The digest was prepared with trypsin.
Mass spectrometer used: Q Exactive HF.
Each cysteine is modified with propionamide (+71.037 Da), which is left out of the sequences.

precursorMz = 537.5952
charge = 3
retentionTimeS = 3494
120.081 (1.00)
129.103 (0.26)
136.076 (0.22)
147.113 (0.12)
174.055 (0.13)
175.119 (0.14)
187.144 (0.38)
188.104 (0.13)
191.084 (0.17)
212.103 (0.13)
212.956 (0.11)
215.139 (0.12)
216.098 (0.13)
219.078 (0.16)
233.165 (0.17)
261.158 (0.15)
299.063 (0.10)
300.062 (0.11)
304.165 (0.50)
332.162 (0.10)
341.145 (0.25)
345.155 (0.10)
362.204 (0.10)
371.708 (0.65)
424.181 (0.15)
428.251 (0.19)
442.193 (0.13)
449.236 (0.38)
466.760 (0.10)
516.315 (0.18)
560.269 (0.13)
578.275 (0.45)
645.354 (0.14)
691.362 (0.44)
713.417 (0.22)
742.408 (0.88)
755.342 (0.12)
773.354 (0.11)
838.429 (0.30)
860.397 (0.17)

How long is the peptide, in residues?
14 residues in total.

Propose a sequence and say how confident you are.
MSPNETLFLESTNK (very strong)

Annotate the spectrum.
120.081 imm(F), 129.103 y1-H2O, 147.113 y1, 191.084 a2, 219.078 b2, 261.158 y2, 341.145 int(PNE), 362.204 y3, 442.193 int(PNET), 449.236 y4, 560.269 y5-H2O, 578.275 y5, 691.362 y6, 755.342 b7-H2O, 773.354 b7, 838.429 y7

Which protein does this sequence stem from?
Ras-related GTP-binding protein (RRAGD, A0A3Q1MVT8), residues 138 to 151 (not unique: other genes encoding it, 1).